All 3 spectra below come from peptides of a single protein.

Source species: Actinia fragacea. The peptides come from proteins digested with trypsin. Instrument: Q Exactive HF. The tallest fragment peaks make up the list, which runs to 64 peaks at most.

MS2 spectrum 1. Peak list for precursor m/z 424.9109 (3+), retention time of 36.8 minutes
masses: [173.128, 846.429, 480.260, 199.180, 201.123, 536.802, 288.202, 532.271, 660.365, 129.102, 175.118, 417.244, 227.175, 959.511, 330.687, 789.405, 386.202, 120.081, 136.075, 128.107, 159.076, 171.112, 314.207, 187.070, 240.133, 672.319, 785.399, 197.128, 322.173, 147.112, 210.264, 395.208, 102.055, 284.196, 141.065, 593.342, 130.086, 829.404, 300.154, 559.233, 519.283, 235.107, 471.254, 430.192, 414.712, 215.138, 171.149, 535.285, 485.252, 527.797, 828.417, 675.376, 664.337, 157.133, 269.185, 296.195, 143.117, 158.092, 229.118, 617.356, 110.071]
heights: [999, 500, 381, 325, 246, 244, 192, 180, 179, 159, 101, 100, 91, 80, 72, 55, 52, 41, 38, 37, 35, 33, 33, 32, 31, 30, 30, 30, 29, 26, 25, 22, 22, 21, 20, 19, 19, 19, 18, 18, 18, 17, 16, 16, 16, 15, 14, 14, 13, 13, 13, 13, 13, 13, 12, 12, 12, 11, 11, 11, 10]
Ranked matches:
- SLLLGEKDEIR (confidence 0.99)
Annotated peaks: {"175.118": "y(1)+", "288.202": "y(2)+", "417.244": "y(3)+", "532.271": "y(4)+", "660.365": "y(5)+", "330.687": "y(5)++", "789.405": "y(6)+", "395.208": "y(6)++", "846.429": "y(7)+", "959.511": "y(8)+", "480.260": "y(8)++", "536.802": "y(9)++", "593.342": "y(10)++", "201.123": "b(2)+", "314.207": "b(3)+", "158.092": "y(1)-NH3+", "322.173": "y(5)-NH3++", "386.202": "y(6)-H2O++", "828.417": "y(7)-H2O+", "829.404": "y(7)-NH3+", "414.712": "y(7)-H2O++", "471.254": "y(8)-H2O++", "527.797": "y(9)-H2O++", "296.195": "b(3)-H2O+", "173.128": "a(2)+", "143.117": "internal LG-CO", "159.076": "internal GE-CO", "171.112": "internal LG", "187.070": "internal GE", "199.180": "internal LL-CO", "227.175": "internal LL", "284.196": "internal LLG", "300.154": "internal LGE", "430.192": "internal GEKD", "102.055": "imm. E"}

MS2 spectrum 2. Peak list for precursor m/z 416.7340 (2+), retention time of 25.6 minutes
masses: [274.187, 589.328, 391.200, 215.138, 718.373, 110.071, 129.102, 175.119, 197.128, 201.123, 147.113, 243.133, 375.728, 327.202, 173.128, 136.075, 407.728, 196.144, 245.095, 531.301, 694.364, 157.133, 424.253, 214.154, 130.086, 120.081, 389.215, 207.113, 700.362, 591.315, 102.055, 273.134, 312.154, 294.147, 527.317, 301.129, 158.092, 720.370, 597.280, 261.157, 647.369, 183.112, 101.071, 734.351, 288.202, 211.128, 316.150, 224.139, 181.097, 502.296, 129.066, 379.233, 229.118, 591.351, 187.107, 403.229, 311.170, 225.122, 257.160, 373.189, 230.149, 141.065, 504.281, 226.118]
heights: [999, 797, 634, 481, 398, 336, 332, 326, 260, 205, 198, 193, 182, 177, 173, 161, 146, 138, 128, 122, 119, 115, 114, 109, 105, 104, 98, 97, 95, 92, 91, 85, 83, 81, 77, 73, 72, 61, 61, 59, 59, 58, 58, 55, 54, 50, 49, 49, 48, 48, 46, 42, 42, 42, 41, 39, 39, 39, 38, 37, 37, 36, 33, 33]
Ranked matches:
- QLSLPM(ox)K (confidence 0.98)
Annotated peaks: {"147.113": "y(1)+", "294.147": "y(2)+", "391.200": "y(3)+", "504.281": "y(4)+", "591.315": "y(5)+", "129.102": "y(1)-H2O+", "130.086": "y(1)-NH3+", "230.149": "y(2)-CH4SO+", "327.202": "y(3)-CH4SO+", "373.189": "y(3)-H2O+", "527.317": "y(5)-CH4SO+", "224.139": "b(2)-H2O+", "225.122": "b(2)-NH3+", "311.170": "b(3)-H2O+", "312.154": "b(3)-NH3+", "424.253": "b(4)-H2O+", "101.071": "a(1)+", "214.154": "a(2)+", "407.728": "p-H2O++"}
Further peaks fit a co-eluting peptide: IESIDVR [z=2] - y(1)+ 175.119, b(2)+ 243.133, y(2)+ 274.187, y(3)+ 389.215, y(4)+ 502.296, y(5)+ 589.328, y(6)+ 718.373

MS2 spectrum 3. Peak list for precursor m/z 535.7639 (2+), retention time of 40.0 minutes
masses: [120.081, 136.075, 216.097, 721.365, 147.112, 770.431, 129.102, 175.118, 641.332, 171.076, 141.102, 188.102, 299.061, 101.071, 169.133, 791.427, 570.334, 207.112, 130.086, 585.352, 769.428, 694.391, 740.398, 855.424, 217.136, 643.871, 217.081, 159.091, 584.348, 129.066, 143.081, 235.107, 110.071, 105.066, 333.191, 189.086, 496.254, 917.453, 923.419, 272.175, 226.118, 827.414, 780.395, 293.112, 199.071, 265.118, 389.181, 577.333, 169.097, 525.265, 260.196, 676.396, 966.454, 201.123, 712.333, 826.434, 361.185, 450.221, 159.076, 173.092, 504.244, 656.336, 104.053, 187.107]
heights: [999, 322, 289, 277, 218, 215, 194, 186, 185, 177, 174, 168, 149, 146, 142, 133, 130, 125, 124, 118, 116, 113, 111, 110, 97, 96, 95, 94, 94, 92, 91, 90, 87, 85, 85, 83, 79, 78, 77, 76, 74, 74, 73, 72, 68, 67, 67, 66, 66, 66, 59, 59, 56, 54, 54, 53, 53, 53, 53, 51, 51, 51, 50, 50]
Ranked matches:
- NTDVSM(ox)FIK (confidence 0.99)
Annotated peaks: {"147.112": "y(1)+", "260.196": "y(2)+", "641.332": "y(5)+", "740.398": "y(6)+", "855.424": "y(7)+", "216.097": "b(2)+", "129.102": "y(1)-H2O+", "130.086": "y(1)-NH3+", "577.333": "y(5)-CH4SO+", "676.396": "y(6)-CH4SO+", "791.427": "y(7)-CH4SO+", "199.071": "b(2)-NH3+", "188.102": "a(2)+", "104.053": "imm. M", "120.081": "imm. F"}

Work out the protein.
Vitellogenin-1-like isoform X1 (LOC116292966, A0A6P8HU09, Actinia tenebrosa).

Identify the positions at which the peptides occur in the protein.
NTDVSMFIK (809-817), SLLLGEKDEIR (842-852), QLSLPMK (1261-1267).

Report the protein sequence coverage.
27 of the 1458 residues, or 2%.